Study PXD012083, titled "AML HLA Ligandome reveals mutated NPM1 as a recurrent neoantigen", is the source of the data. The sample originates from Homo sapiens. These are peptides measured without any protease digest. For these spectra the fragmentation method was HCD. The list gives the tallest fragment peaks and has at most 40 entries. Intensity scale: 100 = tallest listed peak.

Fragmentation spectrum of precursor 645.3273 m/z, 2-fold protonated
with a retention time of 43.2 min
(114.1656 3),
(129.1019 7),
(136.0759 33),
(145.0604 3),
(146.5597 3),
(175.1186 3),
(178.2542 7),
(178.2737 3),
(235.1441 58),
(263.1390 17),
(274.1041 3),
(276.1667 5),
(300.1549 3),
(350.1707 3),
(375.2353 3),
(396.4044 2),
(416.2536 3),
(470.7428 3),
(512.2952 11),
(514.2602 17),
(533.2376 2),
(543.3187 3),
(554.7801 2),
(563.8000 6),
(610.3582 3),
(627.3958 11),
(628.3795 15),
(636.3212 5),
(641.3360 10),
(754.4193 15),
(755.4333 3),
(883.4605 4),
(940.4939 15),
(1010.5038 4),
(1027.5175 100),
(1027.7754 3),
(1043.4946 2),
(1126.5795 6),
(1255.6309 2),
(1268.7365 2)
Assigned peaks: 136.0759 [Y immonium], 145.0604 [int(SG)], 175.1186 [y(1)], 235.1441 [a(2)], 263.1390 [b(2)], 274.1041 [int(SGE)], 276.1667 [y(2)], 300.1549 [int(GEL)], 350.1707 [b(3)], 375.2353 [y(3)], 470.7428 [y(8)²⁺], 512.2952 [y(4)], 514.2602 [y(9)²⁺], 563.8000 [y(10)²⁺], 636.3212 [p-H2O²⁺], 641.3360 [y(5)], 754.4193 [y(6)], 883.4605 [y(7)], 940.4939 [y(8)], 1027.5175 [y(9)], 1126.5795 [y(10)]
Proposed sequence: YVSGELEHVTR
Probability correct: 0.99
Modified residues: none
Calculated mass: 1288.6412 Da
Error: -0.9 ppm
Bonds covered: 10 of 10
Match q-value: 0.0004
Source protein: ATP-dependent 6-phosphofructokinase, liver type (PFKL, P17858)
Protein's organism: Homo sapiens
Observed mass: 1288.640 Da
Order not fixed by the main ion series: none